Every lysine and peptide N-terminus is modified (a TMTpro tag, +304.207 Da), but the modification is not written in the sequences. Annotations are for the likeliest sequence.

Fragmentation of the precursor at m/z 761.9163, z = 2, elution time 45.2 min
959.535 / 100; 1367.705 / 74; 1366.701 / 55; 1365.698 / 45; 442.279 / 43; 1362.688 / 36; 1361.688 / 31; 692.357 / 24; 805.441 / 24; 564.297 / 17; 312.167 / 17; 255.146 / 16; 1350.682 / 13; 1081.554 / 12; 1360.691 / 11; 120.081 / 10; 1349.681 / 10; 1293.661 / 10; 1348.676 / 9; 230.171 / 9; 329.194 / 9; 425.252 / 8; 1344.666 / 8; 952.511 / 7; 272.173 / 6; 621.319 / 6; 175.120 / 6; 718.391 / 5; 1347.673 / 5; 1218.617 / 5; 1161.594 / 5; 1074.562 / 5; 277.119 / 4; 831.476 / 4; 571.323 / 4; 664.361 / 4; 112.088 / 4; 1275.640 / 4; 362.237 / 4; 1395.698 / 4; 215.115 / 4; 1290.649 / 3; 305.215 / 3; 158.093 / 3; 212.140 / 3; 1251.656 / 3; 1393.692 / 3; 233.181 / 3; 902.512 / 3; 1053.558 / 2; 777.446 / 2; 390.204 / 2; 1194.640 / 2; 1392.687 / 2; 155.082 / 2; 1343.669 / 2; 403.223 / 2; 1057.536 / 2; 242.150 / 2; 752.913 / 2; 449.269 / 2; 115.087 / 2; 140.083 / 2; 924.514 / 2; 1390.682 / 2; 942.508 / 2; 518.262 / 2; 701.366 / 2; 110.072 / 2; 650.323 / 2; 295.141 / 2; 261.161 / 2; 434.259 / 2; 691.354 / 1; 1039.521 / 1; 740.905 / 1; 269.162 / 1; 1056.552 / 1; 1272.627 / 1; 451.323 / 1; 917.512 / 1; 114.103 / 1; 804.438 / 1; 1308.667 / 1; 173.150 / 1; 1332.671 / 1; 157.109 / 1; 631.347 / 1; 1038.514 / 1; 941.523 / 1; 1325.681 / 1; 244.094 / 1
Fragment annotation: 175.12 -> y1 +R | 272.17 -> y2 +P | 329.19 -> y3 +G | 442.28 -> y4 +L | 571.32 -> y5 +E | 718.39 -> y6 +F | 831.48 -> y7 +I | 902.51 -> y8 +A | 959.54 -> y9 +G | 1074.56 -> y10 +D | 1161.59 -> y11 +S | 362.24 -> b1 +G | 449.27 -> b2 +S | 564.30 -> b3 +D | 621.32 -> b4 +G | 692.36 -> b5 +A | 805.44 -> b6 +I | 952.51 -> b7 +F | 1081.55 -> b8 +E | 1194.64 -> b9 +L | 1251.66 -> b10 +G | 157.11 -> y1-H2O | 158.09 -> y1-NH3 | 255.15 -> y2-NH3 | 312.17 -> y3-NH3 | 425.25 -> y4-NH3 | 701.37 -> y6-NH3 | 941.52 -> y9-H2O | 942.51 -> y9-NH3 | 1056.55 -> y10-H2O | 1057.54 -> y10-NH3 | 664.36 -> a5 | 777.45 -> a6 | 924.51 -> a7 | 1053.56 -> a8 | 752.91 -> precursor-H2O++ | 155.08 -> internal GP | 242.15 -> internal GAI | 244.09 -> internal DGA | 261.16 -> internal IF | 277.12 -> internal FE | 390.20 -> internal IFE | 112.09 -> imm. R-NH3 | 120.08 -> imm. F | 305.22 -> tag ion
Suggested sequence: GSDGAIFELGPR, probability 0.99
PTMs: only the fixed ones
Theoretical neutral mass: 1521.8112 Da
Mass error: +4.5 ppm
Explained intensity: 50%
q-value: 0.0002
From protein: Protoporphyrinogen oxidase (Ppox, P51175)
Protein positions: 48-59

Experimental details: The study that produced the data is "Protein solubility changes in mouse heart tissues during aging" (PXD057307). The sample was obtained from Mus musculus. Tissue fractions run on short SDS gels, in-gel trypsin digestion, 18-plex TMT labeling, pooled, basic pH reverse phase fractionation, nano C18 90 min gradient, Q Exactive HF data-dependent acquisition with HCD. Sample conditions: material: heart tissue; fraction: 31. Cleavage enzyme: trypsin. The fragmentation method was HCD, and the measurements were made on Q Exactive HF.